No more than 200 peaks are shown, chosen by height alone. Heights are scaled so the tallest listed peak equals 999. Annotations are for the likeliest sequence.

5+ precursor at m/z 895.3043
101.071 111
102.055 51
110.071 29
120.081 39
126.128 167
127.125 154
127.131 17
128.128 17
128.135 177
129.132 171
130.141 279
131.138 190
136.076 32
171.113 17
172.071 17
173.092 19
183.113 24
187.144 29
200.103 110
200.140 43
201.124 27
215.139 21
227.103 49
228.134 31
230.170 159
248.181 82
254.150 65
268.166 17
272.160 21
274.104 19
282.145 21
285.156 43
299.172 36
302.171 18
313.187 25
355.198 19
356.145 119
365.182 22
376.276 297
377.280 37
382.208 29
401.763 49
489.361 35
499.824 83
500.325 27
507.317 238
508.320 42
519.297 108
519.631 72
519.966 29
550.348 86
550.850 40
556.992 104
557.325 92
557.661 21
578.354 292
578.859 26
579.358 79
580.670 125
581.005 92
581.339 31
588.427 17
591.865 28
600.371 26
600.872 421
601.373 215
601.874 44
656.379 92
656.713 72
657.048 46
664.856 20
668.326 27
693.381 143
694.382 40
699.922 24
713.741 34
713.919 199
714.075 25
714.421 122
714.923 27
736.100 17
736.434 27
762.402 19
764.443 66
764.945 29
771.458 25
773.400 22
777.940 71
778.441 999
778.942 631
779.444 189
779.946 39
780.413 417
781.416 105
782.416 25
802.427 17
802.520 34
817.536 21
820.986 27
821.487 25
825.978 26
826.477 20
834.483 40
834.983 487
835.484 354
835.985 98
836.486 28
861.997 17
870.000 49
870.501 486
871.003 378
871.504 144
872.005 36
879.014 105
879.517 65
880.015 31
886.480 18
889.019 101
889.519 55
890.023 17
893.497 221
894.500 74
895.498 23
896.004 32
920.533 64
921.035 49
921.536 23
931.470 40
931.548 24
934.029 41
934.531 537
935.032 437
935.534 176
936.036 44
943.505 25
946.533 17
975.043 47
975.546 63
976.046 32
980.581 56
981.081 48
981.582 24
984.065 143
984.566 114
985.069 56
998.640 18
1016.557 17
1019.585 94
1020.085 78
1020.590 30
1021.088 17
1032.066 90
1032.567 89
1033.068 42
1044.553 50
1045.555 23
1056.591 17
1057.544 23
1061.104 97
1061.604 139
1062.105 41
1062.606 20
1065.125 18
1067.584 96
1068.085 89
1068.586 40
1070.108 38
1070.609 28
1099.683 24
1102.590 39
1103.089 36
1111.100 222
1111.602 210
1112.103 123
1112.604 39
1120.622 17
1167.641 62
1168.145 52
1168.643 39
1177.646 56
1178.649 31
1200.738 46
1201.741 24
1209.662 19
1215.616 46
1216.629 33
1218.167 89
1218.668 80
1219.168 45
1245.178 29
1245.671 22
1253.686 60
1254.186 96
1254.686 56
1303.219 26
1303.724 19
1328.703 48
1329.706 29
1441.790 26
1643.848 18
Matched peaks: y(1) 376.276, y(2) 507.317, y(3) 578.354, y(4) 693.381, y(5) 780.413, y(6) 893.497, y(8) 1120.622, y(9) 1177.646, y(12)++ 889.019, y(13)++ 946.533, y(14)++ 975.043, y(15)++ 1032.066, y(16)++ 1067.584, y(17)++ 1111.100, y(18)++ 1167.641, y(19)++ 1218.167, y(20)++ 1253.686, y(21)++ 1303.219, b(3) 802.520, b(3)++ 401.763, b(5) 998.640, b(5)++ 499.824, b(6) 1099.683, b(6)++ 550.348, b(7) 1200.738, b(7)++ 600.872, b(9)++ 713.919, b(10)++ 778.441, b(11)++ 834.983, b(12)++ 870.501, b(13)++ 934.531, b(14)++ 984.065, b(15)++ 1019.585, b(16)++ 1070.108, y(5)-H2O 762.402, y(17)-NH3++ 1102.590, y(19)-NH3++ 1209.662, y(20)-NH3++ 1245.178, b(7)-H2O++ 591.865, b(11)-H2O++ 825.978, b(12)-NH3++ 861.997, b(14)-NH3++ 975.546, b(16)-H2O++ 1061.104, VA internal 171.113, NG internal 172.071, AT internal 173.092, VT-H2O internal 183.113, TI-CO internal 187.144, AQ internal 200.103, QV-CO internal 200.140, VT internal 201.124, TI internal 215.139, PE internal 227.103, QV internal 228.134, VAT-H2O internal 254.150, VAT internal 272.160, SDA internal 274.104, IGN internal 285.156, AQV internal 299.172, VTT internal 302.171, IAQ internal 313.187, PEE internal 356.145, PEEIAQ internal 668.326, Q immonium 101.071, E immonium 102.055, cleaved tag 230.170, reporter ion 126.128, reporter ion 127.125, reporter ion 127.131, reporter ion 128.128, reporter ion 128.135, reporter ion 129.132, reporter ion 130.141, reporter ion 131.138, y(1) 13C 377.280, b(5)++ 13C 500.325, y(2) 13C 508.320, b(6)++ 13C 550.850, y(3) 13C 579.358, b(7)++ 13C 601.373, b(7)++ 13C2 601.874, y(4) 13C 694.382, b(9)++ 13C 714.421, b(9)++ 13C2 714.923, b(10)++ 13C 778.942, b(10)++ 13C2 779.444, b(10)++ 13C3 779.946, y(5) 13C 781.416, y(5) 13C2 782.416, b(11)-H2O++ 13C 826.477, b(11)++ 13C 835.484, b(11)++ 13C2 835.985, b(11)++ 13C3 836.486, b(12)++ 13C 871.003, b(12)++ 13C2 871.504, b(12)++ 13C3 872.005, y(12)++ 13C 889.519, y(12)++ 13C2 890.023, y(6) 13C 894.500, y(6) 13C2 895.498, b(13)++ 13C 935.032, b(13)++ 13C2 935.534, b(13)++ 13C3 936.036, b(14)-NH3++ 13C 976.046, b(14)++ 13C 984.566, b(14)++ 13C2 985.069, b(15)++ 13C 1020.085, b(15)++ 13C2 1020.590, b(15)++ 13C3 1021.088, y(15)++ 13C 1032.567, y(15)++ 13C2 1033.068, b(16)-H2O++ 13C 1061.604, b(16)-H2O++ 13C2 1062.105, b(16)-H2O++ 13C3 1062.606, y(16)++ 13C 1068.085, y(16)++ 13C2 1068.586, b(16)++ 13C 1070.609, y(17)-NH3++ 13C 1103.089, y(17)++ 13C 1111.602, y(17)++ 13C2 1112.103, y(17)++ 13C3 1112.604, y(18)++ 13C 1168.145, y(18)++ 13C2 1168.643, y(9) 13C 1178.649, b(7) 13C 1201.741, y(19)++ 13C 1218.668, y(19)++ 13C2 1219.168, y(20)-NH3++ 13C 1245.671, y(20)++ 13C 1254.186, y(20)++ 13C2 1254.686, y(21)++ 13C 1303.724
Rank 1: [+229.1629]-QSK[+229.1629]PVTTPEEIAQVATISANGDK[+229.1629]EIGNIISDAMK[+229.1629]
Match probability: 0.98
Alternatives: none
PTMs: a TMT 6/10/11-plex tag on the N-terminus, a TMT 6/10/11-plex tag on K3, a TMT 6/10/11-plex tag on K23 and a TMT 6/10/11-plex tag on K34
Theoretical neutral mass: 4471.4655 Da
Explained intensity: 83%
Bonds covered: 26 of 33
Organism: Homo sapiens
Measured neutral mass: 4471.485 Da
Order not shown by the fragments: Q1-K3, P4-V5, P8-E9, K23-I25, N27-I28

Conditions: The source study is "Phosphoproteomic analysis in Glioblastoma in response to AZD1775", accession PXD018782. Species sampled: Homo sapiens. Peptides were generated by digestion with trypsin. How were the ions fragmented? By HCD.